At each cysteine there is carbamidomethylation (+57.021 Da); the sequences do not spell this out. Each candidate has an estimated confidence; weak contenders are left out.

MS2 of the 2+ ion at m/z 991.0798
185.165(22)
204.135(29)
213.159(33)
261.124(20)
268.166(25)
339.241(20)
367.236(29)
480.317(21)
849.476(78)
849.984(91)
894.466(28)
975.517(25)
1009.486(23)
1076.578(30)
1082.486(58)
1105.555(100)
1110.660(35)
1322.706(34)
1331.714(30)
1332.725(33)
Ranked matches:
  VLAPLGVLLPNGLGLNVDGK and a sodium ion in place of a proton (+21.982 Da), position not fixed by the fragments, 40%
Peak labels:
185.165	a2+
204.135	y2+
213.159	b2+
268.166	int. PLG
480.317	int. PLGVL
849.476	y17++
849.984	y17++ M+1
894.466	y9+
1105.555	y11+
1331.714	y13+
1332.725	y13+ M+1

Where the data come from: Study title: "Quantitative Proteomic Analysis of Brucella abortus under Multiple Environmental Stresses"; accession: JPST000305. Species: Brucella abortus. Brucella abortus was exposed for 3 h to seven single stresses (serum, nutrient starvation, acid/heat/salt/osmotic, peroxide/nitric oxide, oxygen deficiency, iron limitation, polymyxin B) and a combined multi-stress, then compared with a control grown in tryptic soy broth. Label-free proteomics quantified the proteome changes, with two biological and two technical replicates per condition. Experimental condition: strain: 104-M; material: cells. Proteolysis: trypsin. Data were collected on Q Exactive.